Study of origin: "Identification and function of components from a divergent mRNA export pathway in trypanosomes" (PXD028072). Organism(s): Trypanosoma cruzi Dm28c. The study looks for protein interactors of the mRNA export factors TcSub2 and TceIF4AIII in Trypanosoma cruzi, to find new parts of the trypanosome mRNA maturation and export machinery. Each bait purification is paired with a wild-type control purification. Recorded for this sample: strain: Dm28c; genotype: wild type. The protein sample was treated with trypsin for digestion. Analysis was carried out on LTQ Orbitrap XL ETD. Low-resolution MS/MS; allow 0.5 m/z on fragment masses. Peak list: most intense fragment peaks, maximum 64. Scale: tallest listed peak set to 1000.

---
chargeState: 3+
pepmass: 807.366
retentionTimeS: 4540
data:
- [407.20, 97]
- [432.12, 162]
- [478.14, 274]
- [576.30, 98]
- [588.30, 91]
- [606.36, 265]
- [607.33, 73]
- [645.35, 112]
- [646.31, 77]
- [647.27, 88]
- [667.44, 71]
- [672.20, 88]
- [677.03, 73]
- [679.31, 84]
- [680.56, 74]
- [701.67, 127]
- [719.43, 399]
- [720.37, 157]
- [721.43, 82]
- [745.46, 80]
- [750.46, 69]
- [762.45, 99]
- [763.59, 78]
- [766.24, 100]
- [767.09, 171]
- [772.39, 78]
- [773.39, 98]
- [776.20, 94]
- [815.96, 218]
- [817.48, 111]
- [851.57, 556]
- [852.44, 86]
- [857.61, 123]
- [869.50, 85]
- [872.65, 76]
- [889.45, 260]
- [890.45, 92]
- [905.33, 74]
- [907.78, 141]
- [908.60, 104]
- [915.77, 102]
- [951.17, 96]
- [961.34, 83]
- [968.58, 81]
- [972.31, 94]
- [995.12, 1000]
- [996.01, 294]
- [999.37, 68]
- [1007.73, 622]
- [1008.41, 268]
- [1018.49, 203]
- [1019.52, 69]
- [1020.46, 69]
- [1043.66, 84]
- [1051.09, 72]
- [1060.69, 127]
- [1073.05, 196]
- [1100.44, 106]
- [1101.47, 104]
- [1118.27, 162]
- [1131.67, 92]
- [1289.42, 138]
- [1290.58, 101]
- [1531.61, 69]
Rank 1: NADMPEDMQADAIEVALQAMEK (prob. 99%)
Chemical formula: C99H162N26O38S3; Backbone bonds with an ion: 11 of 21; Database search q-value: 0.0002; Protein match: Dynein light chain (TCDM_13942, V5BSX5); Location: 11-32; Organism: Trypanosoma cruzi; Observed mass: 2419.076 Da; Order taken from the database: N1-A2, P5-A12, V15-A16, E21-K22
Ions assigned:
  407.20 y3
  432.12 b4
  478.14 y4
  588.30 y5-H2O
  606.36 y5
  607.33 y5 isotope
  645.35 b12++
  701.67 b13++
  719.43 y6
  720.37 y6 isotope
  766.24 b14++
  772.39 y7-H2O
  773.39 y7-NH3 or b7
  851.57 b16++
  889.45 y8
  890.45 y8 isotope
  907.78 b17++
  995.12 y18++
  1007.73 b19++
  1018.49 y9
  1019.52 y9 isotope
  1060.69 y19++
  1073.05 b20++
  1118.27 y20++
  1131.67 y10
  1289.42 b12
  1290.58 b12 isotope
  1531.61 b14